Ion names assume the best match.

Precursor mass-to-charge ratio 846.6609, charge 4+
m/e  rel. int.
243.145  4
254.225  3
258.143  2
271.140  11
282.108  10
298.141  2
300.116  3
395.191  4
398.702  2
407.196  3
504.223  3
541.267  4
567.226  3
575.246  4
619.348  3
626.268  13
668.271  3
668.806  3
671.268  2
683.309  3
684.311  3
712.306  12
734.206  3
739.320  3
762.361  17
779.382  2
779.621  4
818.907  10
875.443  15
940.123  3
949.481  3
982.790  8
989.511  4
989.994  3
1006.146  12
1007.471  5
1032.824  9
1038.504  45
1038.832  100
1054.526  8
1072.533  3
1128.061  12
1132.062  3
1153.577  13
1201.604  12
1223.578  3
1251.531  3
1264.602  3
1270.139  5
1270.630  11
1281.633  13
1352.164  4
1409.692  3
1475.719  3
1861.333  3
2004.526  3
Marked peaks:
243.145 a3
258.143 y2-H2O
271.140 b3
298.141 int. PAE
407.196 y3
567.226 y4
575.246 int. PAENY
668.271 y5
712.306 int. PAENYH
739.320 y6
762.361 y13++
818.907 y14++
875.443 y15++
1006.146 y25+++
1038.504 y26+++
1038.832 y26+++ isotope
1054.526 y18++
1128.061 y19++
1201.604 y20++
1270.139 y21++
1270.630 y21++ isotope
Top candidate: GNVPAENYHFFMNILLGTLRDEIATC[+57.0215]MEK 90%
Modified residues: carbamidomethylation on C26; Elemental formula: C149H231N39O45S3; Matched intensity: 65%; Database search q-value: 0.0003; From protein: 26S proteasome non-ATPase regulatory subunit 8 (NEMVEDRAFT_v1g190193, A7SIL7); Protein's organism: Nematostella vectensis; Precursor neutral mass: 3382.614 Da

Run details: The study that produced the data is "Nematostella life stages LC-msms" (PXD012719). Source species: Nematostella vectensis. Digestion was done with trypsin. Recorded with HCD fragmentation (instrument: Q Exactive).